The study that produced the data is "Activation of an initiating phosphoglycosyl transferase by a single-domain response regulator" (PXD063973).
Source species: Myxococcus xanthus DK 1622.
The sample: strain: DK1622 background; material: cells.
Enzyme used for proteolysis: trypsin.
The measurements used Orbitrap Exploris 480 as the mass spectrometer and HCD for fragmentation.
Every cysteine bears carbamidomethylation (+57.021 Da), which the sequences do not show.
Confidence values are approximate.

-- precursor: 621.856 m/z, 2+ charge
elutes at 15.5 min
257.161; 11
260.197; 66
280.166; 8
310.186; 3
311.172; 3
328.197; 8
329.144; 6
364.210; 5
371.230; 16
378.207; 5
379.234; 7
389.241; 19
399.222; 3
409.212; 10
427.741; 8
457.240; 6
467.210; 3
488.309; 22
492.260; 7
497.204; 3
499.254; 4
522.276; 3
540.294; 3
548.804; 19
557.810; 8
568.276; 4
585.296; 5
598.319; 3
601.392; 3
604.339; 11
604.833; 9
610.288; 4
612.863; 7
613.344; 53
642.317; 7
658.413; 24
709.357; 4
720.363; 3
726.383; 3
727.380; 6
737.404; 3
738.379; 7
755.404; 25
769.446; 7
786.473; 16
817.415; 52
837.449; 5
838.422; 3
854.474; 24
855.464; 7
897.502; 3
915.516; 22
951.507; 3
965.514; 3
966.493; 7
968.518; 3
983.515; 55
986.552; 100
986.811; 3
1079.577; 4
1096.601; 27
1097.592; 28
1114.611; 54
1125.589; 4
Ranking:
#1 KQAEQGIVELK 99%
Monoisotopic mass: 1241.6980 Da; Intensity explained: 80%; Bonds covered: 10 of 10; From protein: Cell division protein FtsZ (ftsZ, Q1D0T7); Protein positions: 144-154; Precursor neutral mass: 1241.697 Da
Fragment assignments:
m/z 257.161: b2
m/z 260.197: y2
m/z 310.186: b3-H2O
m/z 311.172: b3-NH3
m/z 328.197: b3
m/z 329.144: int(QAE)
m/z 371.230: y3-H2O
m/z 378.207: b7 2+
m/z 389.241: y3
m/z 399.222: int(GIVE)
m/z 427.741: b8 2+
m/z 457.240: b4
m/z 488.309: y4
m/z 492.260: b9 2+
m/z 540.294: b10-NH3 2+
m/z 548.804: b10 2+
m/z 557.810: y10 2+
m/z 568.276: b5-NH3
m/z 585.296: b5
m/z 601.392: y5
m/z 613.344: precursor-NH3 2+
m/z 642.317: b6
m/z 658.413: y6
m/z 738.379: b7-NH3
m/z 755.404: b7
m/z 769.446: y7-NH3
m/z 786.473: y7
m/z 837.449: b8-NH3
m/z 854.474: b8
m/z 897.502: y8-H2O
m/z 915.516: y8
m/z 965.514: b9-H2O
m/z 966.493: b9-NH3
m/z 983.515: b9
m/z 986.552: y9
m/z 1079.577: b10-NH3
m/z 1096.601: b10
m/z 1097.592: y10-NH3
m/z 1114.611: y10